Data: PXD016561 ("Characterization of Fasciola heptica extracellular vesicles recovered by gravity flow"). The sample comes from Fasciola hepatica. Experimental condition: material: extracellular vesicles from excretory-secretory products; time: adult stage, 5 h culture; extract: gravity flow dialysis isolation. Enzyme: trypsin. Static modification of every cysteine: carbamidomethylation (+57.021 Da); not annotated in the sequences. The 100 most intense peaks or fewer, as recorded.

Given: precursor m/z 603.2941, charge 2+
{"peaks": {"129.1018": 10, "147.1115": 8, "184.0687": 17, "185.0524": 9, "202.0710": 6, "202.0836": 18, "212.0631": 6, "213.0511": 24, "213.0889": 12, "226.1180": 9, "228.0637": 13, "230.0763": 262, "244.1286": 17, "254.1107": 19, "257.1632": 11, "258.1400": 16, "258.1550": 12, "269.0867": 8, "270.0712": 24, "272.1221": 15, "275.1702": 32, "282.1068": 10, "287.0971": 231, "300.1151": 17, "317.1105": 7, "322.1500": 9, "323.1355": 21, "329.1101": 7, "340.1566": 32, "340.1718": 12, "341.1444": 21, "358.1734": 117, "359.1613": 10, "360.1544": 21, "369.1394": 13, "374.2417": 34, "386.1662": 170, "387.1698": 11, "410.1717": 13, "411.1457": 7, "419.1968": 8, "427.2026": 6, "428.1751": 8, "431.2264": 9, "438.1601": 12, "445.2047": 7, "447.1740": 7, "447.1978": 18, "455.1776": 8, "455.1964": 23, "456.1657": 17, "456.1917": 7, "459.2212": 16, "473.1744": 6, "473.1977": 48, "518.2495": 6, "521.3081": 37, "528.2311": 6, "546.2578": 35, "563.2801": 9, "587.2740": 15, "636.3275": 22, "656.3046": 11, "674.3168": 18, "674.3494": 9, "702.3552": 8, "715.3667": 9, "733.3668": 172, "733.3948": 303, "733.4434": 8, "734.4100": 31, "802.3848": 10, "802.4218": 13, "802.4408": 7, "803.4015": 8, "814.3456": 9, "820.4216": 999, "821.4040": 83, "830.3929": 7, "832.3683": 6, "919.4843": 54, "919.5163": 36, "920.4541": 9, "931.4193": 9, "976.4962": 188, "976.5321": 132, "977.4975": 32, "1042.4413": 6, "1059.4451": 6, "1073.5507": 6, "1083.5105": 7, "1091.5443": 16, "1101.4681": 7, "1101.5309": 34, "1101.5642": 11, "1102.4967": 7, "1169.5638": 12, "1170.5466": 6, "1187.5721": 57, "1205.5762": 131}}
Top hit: NDGVSPDFVQK, secure, 99%
Mods: none
Chemical formula: C52H80N14O19
Mass error: +1.0 ppm
Bond coverage: 10 of 10
From protein: Tegumental protein (D915_005062, A0A4E0R6U0)
Location: 32-42
Order not fixed by the main ion series: none
Identified fragments:
y1-H2O 129.1018
y1 147.1115
a2 202.0836
b2-H2O 212.0631
b2-NH3 213.0511
int(GVS-H2O) 226.1180
b2 230.0763
int(GVS) 244.1286
y2-NH3 258.1400
b3-H2O 269.0867
b3-NH3 270.0712
int(DGV) 272.1221
y2 275.1702
b3 287.0971
a4 358.1734
int(PDF) 360.1544
b4-NH3 369.1394
y3 374.2417
b4 386.1662
b4 13C 387.1698
a5 445.2047
b5-NH3 456.1657
int(PDFV) 459.2212
b5 473.1977
y4 521.3081
y5 636.3275
y6-H2O 715.3667
y6 733.3948
y7-NH3 803.4015
b8-H2O 814.3456
y7 820.4216
y8 919.4843
b9 931.4193
y9 976.4962
y9 13C 977.4975
b10-NH3 1042.4413
y10 1091.5443
parent 1205.5762